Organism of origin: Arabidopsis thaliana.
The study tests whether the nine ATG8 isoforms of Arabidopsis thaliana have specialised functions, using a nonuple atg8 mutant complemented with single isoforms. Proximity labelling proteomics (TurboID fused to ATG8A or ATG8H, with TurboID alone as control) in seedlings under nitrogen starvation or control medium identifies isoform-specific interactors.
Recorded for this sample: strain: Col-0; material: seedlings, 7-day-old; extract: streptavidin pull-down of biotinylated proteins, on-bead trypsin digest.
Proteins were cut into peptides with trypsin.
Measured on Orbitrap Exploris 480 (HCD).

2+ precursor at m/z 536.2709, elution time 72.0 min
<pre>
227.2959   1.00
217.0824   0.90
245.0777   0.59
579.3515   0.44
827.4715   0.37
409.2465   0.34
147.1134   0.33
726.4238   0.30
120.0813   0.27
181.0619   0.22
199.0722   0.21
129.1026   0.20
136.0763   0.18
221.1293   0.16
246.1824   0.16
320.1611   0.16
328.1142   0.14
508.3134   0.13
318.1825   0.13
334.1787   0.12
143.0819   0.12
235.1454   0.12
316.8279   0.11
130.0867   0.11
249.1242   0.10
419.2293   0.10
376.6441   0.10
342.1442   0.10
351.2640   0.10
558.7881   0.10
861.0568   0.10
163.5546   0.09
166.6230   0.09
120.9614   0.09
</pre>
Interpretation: DETFAVYVK (confidence 0.99)
Modifications: none; Chemical formula: C50H74N10O16; Monoisotopic mass: 1070.5284 Da; Precursor mass error: -1.1 ppm; Explained intensity: 67%; Bonds covered: 7 of 8; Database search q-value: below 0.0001
Peaks accounted for: immonium F 120.08, y1-H2O 129.10, y1-NH3 130.09, immonium Y 136.08, y1 147.11, a2 217.08, int TF-CO 221.13, b2 245.08, y2 246.18, int TF 249.12, int FAV 318.18, int TFA 320.16, b3-H2O 328.11, int AVY 334.18, y3 409.25, int TFAV 419.23, y4 508.31, y5 579.35, y6 726.42, y7 827.47